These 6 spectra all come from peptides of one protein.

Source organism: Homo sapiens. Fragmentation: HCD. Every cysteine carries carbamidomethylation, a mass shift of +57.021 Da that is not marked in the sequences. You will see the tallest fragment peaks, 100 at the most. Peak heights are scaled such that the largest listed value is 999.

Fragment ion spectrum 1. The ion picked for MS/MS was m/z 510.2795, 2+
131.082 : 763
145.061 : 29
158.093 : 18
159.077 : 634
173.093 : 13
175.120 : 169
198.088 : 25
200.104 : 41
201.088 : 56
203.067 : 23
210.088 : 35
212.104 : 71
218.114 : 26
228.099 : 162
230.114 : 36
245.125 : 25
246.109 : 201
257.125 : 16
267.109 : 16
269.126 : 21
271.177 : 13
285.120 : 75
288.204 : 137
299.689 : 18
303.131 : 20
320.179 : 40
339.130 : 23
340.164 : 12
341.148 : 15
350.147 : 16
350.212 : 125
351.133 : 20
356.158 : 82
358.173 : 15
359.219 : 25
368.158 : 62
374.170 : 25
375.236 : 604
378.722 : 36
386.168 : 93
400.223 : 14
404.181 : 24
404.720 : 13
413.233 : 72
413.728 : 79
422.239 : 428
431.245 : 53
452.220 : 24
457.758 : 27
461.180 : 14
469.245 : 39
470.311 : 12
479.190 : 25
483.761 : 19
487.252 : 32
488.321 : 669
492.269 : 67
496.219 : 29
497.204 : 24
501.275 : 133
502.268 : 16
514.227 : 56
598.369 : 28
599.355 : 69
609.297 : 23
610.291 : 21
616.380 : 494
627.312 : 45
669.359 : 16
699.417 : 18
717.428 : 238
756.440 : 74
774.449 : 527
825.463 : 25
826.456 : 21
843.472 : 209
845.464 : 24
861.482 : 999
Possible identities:
* SASGTQLSLR (99%)
Ion assignments:
ion	m/z
a2	131.08
internal-SG	145.06
y1-NH3	158.09
b2	159.08
y1	175.12
internal-TQ-H2O	212.10
a3	218.11
b3-H2O	228.10
internal-TQ	230.11
b3	246.11
y2-NH3	271.18
b4-H2O	285.12
y2	288.20
y5-H2O++	299.69
b4	303.13
y6-H2O++	350.21
y6++	359.22
internal-SGTQ	374.17
y3	375.24
y7-H2O++	378.72
b5-H2O	386.17
internal-GTQL	400.22
b5	404.18
y8-H2O++	422.24
y8++	431.25
y9-H2O++	457.76
y4-H2O	470.31
y4	488.32
p-H2O++	501.28
b6-H2O	514.23
y5-H2O	598.37
y5-NH3	599.36
y5	616.38
b7-H2O	627.31
y6-H2O	699.42
y6	717.43
y7-H2O	756.44
y7	774.45
y8-H2O	843.47
y8	861.48

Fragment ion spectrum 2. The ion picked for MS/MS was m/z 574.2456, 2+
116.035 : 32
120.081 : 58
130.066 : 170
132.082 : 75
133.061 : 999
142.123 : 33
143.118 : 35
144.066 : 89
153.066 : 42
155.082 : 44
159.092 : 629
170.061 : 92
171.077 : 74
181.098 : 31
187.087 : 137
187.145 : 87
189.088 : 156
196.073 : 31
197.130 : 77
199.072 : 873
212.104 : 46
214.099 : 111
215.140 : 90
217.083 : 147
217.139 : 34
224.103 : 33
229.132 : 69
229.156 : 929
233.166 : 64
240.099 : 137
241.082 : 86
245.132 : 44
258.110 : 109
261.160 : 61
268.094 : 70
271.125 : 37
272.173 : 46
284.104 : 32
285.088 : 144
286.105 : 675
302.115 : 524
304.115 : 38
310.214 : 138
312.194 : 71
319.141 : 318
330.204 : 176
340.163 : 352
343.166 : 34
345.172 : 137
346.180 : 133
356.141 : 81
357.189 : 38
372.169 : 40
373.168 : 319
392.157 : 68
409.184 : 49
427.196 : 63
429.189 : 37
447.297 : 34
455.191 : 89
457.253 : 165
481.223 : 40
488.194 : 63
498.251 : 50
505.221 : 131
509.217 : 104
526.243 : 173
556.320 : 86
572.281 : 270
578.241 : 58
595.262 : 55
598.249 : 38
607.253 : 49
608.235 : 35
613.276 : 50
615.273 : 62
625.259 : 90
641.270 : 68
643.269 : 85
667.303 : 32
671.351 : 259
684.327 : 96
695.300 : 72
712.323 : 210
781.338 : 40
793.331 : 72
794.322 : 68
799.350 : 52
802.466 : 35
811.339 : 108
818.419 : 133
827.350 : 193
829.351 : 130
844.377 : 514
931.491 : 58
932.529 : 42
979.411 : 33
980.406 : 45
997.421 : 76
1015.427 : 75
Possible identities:
* DTSPGGQWWN (99%)
Ion assignments:
ion	m/z
y1-NH3	116.04
y1	133.06
internal-PG	155.08
immonium W	159.09
a2	189.09
b2-H2O	199.07
internal-PGG	212.10
b2	217.08
b3-H2O	286.11
y2-NH3	302.12
b3	304.12
y2	319.14
internal-PGGQ	340.16
internal-WW-CO	345.17
internal-GQW	372.17
internal-WW	373.17
internal-GGQW	429.19
y3-NH3	488.19
y3	505.22
internal-PGGQW	526.24
y4-H2O	615.27
b7-H2O	625.26
b7	643.27
internal-PGGQWW	712.32
b8-H2O	811.34
y7-NH3	827.35
b8	829.35
y7	844.38
b9-H2O	997.42
b9	1015.43

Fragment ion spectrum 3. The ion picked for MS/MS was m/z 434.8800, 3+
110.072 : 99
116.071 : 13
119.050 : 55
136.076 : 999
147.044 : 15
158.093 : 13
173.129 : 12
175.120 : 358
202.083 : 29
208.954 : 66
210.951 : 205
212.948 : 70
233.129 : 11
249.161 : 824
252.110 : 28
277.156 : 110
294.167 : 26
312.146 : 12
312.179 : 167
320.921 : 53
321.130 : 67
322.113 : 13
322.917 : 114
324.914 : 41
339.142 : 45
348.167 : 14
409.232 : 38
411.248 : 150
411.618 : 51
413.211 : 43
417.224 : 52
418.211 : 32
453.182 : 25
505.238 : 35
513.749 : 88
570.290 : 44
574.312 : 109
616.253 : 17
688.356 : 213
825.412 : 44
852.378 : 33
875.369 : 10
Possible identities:
* YLSNHNYVHR (90%)
Ion assignments:
ion	m/z
immonium H	110.07
immonium Y	136.08
y1-NH3	158.09
y1	175.12
internal-SN	202.08
a2	249.16
internal-NH	252.11
b2	277.16
y2-H2O	294.17
y2	312.18
internal-SNH-H2O	321.13
internal-SNH	339.14
y3	411.25
y6++	413.21
internal-SNHN	453.18
y8-NH3++	505.24
y8++	513.75
y9++	570.29
y4	574.31
y5	688.36
y6	825.41
b7-NH3	875.37

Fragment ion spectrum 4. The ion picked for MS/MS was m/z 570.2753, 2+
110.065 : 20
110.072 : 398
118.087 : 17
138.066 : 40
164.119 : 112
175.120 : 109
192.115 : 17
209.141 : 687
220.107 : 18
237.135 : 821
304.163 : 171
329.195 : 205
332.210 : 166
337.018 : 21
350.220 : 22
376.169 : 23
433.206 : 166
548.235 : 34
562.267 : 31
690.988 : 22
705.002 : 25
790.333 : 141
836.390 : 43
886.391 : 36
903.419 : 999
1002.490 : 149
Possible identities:
* HVLNQDEER (99%)
Ion assignments:
ion	m/z
immonium H	110.07
y1	175.12
a2	209.14
b2	237.14
y2	304.16
b3-H2O	332.21
b3	350.22
y3	433.21
y4	548.24
y6	790.33
b7	836.39
y7-NH3	886.39
y7	903.42
y8	1002.49

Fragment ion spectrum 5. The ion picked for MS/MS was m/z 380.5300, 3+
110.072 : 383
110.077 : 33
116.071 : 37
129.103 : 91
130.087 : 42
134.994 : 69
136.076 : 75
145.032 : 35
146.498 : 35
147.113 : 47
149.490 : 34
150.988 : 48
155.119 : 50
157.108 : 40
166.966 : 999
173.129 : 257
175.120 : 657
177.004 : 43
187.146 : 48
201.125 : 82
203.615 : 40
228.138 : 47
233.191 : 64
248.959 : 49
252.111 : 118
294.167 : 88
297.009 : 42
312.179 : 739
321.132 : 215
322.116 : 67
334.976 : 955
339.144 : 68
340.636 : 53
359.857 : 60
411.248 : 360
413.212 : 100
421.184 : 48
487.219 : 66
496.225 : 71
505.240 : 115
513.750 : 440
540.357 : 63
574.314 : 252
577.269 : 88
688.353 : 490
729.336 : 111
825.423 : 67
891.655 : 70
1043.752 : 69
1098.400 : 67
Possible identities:
* LSNHNYVHR (99%)
Ion assignments:
ion	m/z
immonium H	110.07
immonium Y	136.08
y1-H2O	157.11
a2	173.13
y1	175.12
b2	201.13
internal-NH	252.11
y2-H2O	294.17
y2	312.18
internal-SNH-H2O	321.13
internal-SNH	339.14
y3	411.25
y6++	413.21
y8-NH3++	505.24
y8++	513.75
y4	574.31
y5	688.35
b6	729.34
y6	825.42

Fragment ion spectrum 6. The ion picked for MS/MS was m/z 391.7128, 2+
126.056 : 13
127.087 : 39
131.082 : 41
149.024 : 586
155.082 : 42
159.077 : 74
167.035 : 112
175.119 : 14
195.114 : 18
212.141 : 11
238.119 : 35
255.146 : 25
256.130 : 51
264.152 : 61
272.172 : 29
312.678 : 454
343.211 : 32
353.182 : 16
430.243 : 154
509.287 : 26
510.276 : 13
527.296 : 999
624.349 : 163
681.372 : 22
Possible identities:
* TGPPSAPR (99%)
Ion assignments:
ion	m/z
internal-GP-CO	127.09
a2	131.08
internal-GP	155.08
b2	159.08
y1	175.12
internal-PP	195.11
b3-H2O	238.12
y2-NH3	255.15
b3	256.13
y5++	264.15
y2	272.17
y6++	312.68
y3	343.21
b4	353.18
y4	430.24
y5-H2O	509.29
y5	527.30
y6	624.35
y7	681.37

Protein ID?
Ephrin type-A receptor 1 (EPHA1, P21709).

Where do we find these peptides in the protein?
TGPPSAPR (330-337), SASGTQLSLR (342-351), HVLNQDEER (484-492), DTSPGGQWWN (660-669), YLSNHNYVHR (739-748), LSNHNYVHR (740-748).

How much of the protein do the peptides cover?
47 of 976 residues; coverage 5%.